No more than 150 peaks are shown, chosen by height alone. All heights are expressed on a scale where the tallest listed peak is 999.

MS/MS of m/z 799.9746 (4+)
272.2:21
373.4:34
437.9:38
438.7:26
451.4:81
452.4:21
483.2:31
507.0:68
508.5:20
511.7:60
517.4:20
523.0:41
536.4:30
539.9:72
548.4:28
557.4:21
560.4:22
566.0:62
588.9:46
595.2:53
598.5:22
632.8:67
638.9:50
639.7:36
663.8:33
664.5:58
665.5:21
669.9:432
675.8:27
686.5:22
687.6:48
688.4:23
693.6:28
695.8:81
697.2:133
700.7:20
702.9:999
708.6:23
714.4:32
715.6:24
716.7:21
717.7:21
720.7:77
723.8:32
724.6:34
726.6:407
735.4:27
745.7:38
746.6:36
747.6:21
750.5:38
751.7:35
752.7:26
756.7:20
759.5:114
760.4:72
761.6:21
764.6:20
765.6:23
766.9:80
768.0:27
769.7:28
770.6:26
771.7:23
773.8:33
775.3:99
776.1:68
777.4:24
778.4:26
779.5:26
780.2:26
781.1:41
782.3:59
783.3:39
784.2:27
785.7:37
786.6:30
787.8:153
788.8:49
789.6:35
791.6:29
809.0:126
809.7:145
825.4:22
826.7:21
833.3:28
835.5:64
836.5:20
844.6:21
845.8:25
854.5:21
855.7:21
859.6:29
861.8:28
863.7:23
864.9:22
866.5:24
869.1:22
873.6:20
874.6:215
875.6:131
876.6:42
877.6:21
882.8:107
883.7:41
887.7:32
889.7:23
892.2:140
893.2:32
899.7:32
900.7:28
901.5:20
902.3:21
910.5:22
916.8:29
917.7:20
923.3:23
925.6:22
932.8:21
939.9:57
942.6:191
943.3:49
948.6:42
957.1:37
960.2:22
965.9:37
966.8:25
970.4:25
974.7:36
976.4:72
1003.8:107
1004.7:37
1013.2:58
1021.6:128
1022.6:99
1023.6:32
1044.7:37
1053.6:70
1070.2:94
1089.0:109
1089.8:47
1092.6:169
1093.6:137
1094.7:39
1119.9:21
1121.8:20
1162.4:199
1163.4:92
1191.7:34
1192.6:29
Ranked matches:
#1 [+304.2071]-ILALEK[+304.2071]LGAVFNQVAFPLQYTPR - very strong
Modified residues: a TMTpro tag on the N-terminus and a TMTpro tag on K6; Elemental formula: C139[13C]14H244N32[15N]4O37; Calculated monoisotopic mass: 3195.8669 Da; Error: +0.7 ppm; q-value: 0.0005; Protein match: Splicing factor 3B subunit 3 (SF3B3, Q15393); Taxon: Homo sapiens; Neutral mass: 3195.869 Da; Stretches of unproven order: I1-E5, K6-L7, G8-V10, N12-Q13, L18-Q19, Y20-T21, P22-R23
Fragment matches: 272.2 (y2); 536.4 (y4); 695.8 (b7++); 759.5 (b9++ or y6-H2O); 777.4 (y6); 809.0 (b10++); 844.6 (b5); 874.6 (y7); 875.6 (y7 iso1); 882.8 (b11++); 1003.8 (b13++); 1021.6 (y8); 1022.6 (y8 iso1); 1089.0 (b15++); 1092.6 (y9); 1093.6 (y9 iso1); 1162.4 (b16++); 1191.7 (y10); 1192.6 (y10 iso1)

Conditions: Species: Homo sapiens. Recorded for this sample: strain: HEK293T; material: cultured cells; extract: AHA-labelled newly synthesized proteins, streptavidin enrichment. The protease here was trypsin. Setup: Orbitrap Fusion Lumos, CID. Fragments were measured at unit resolution, so match them within 0.5 m/z.